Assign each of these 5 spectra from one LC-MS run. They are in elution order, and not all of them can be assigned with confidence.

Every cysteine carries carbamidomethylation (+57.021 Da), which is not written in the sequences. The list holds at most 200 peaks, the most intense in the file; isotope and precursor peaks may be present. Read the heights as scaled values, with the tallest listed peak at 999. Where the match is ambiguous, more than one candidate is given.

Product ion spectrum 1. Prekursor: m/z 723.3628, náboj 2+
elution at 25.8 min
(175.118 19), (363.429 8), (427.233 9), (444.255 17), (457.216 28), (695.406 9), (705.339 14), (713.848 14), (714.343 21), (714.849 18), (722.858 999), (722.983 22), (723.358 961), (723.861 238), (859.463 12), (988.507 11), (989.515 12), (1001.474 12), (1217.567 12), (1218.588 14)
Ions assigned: none
Possible identities: no reliable match

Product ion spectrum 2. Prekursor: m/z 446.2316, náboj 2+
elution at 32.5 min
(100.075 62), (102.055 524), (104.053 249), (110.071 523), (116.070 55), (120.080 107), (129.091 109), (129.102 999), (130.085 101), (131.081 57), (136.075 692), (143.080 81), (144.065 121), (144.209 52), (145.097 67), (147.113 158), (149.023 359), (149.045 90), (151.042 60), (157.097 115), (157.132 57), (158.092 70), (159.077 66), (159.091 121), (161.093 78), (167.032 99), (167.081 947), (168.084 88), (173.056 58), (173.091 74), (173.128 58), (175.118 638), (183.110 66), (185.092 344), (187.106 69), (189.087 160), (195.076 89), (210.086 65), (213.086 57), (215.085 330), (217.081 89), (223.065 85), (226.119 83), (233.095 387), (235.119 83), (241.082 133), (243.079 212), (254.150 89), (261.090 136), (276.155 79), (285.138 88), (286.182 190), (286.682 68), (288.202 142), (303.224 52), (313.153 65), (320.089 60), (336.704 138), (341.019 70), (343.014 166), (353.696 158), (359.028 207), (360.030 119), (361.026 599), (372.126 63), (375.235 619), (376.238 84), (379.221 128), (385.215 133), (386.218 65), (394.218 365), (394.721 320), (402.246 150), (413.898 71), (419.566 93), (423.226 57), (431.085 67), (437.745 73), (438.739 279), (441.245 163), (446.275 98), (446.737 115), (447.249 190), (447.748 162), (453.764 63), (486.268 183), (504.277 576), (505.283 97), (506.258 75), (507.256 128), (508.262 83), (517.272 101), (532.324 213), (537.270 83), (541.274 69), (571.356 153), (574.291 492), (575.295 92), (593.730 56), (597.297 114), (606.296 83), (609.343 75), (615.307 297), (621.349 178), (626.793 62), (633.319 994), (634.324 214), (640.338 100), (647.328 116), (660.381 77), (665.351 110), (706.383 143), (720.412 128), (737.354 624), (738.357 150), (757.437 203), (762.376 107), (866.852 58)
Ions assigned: none
Possible identities: no reliable match

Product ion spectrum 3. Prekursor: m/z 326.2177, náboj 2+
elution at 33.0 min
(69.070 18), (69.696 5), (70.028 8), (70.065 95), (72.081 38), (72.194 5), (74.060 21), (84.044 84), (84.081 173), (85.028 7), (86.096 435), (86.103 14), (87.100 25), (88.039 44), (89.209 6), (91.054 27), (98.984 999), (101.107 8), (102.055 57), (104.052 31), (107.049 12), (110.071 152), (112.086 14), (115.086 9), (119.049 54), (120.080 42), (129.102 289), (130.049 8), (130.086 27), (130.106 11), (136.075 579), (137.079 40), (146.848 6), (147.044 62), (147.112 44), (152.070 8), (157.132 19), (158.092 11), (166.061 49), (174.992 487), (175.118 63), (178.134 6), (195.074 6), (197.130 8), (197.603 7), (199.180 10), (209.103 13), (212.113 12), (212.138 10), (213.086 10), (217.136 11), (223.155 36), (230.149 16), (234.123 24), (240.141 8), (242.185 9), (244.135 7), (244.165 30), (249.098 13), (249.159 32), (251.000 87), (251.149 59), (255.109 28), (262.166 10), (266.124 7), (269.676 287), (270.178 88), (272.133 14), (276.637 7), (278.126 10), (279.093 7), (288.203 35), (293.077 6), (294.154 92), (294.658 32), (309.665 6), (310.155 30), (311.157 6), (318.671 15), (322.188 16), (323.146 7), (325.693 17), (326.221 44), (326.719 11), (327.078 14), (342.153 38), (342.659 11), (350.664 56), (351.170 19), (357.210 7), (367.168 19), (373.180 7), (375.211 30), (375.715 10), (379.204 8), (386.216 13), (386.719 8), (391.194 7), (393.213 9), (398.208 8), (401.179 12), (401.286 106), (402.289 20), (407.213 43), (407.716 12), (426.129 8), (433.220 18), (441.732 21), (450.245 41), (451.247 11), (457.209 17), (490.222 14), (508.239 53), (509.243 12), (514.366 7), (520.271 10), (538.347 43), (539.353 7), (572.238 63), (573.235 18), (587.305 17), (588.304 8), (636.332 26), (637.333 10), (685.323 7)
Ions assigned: none
Possible identities: unassigned

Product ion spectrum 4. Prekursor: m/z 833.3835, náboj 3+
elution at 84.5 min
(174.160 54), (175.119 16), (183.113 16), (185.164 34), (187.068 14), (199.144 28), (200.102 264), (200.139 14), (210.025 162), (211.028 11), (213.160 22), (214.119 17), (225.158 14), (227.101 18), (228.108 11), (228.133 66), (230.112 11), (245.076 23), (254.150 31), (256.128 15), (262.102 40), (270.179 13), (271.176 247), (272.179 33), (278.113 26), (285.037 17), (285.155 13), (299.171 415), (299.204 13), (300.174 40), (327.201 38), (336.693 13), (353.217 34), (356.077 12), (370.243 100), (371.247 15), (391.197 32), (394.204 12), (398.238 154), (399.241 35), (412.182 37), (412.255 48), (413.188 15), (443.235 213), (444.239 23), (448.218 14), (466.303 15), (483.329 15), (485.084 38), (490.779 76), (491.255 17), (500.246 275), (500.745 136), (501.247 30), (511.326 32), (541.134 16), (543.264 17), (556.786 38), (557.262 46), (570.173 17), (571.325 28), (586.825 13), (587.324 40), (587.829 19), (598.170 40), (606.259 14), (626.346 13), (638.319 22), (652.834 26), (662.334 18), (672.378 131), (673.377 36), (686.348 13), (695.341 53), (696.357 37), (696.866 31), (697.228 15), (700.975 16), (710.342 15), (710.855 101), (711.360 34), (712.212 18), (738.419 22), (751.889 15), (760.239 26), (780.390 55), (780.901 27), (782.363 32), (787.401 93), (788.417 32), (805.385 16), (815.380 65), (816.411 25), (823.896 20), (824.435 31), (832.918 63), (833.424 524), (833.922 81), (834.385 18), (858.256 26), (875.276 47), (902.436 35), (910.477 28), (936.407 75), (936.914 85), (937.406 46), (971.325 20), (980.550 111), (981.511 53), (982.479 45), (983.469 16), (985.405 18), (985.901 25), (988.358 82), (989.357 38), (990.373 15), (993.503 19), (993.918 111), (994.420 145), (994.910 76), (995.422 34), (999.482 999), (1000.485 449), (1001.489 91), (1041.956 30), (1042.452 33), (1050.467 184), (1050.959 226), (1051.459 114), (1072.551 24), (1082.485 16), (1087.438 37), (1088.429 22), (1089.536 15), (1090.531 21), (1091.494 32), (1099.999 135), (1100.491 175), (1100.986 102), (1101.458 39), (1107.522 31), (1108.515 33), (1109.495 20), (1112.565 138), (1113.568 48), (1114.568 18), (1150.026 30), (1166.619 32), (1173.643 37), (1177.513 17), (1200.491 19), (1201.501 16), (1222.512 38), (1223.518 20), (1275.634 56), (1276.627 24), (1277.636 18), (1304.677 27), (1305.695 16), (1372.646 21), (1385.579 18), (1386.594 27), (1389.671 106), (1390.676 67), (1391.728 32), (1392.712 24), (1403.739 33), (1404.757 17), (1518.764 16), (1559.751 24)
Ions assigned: none
Possible identities: no confident match

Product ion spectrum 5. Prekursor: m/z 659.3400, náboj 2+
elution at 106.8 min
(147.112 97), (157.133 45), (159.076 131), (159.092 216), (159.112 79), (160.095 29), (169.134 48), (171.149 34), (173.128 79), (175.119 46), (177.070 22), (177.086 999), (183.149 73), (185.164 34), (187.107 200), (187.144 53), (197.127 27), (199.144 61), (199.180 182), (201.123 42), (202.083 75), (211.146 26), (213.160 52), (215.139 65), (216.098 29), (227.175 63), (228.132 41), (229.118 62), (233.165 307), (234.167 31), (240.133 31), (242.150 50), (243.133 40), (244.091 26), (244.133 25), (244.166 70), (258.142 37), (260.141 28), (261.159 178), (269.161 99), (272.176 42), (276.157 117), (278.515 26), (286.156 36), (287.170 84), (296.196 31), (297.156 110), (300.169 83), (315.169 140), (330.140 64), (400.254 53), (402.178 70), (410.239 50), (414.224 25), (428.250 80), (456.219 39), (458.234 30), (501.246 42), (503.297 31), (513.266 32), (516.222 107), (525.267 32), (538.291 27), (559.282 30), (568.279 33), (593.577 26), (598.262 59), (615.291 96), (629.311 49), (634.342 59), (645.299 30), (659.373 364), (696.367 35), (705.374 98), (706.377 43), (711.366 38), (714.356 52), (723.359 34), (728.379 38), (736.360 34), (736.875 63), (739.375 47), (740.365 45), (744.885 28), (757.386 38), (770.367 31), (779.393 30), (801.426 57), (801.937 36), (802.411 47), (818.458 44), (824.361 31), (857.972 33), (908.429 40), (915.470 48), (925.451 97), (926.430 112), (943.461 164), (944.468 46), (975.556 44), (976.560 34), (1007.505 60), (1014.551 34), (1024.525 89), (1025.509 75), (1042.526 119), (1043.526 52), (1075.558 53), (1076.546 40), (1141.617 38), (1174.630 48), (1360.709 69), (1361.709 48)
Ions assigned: none
Possible identities: unassigned

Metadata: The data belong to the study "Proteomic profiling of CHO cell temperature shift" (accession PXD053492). This sample is of Cricetulus griseus origin. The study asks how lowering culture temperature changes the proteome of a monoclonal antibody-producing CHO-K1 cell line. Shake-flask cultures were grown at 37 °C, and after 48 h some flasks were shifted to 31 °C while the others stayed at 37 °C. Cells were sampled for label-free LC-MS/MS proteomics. Sample details: strain: CHO-K1 (monoclonal antibody producing); material: cells; medium: SFM-II; treatment: temperature shift to 31 °C. The enzyme used for digestion was trypsin. Which instrument and fragmentation? Orbitrap Eclipse and HCD.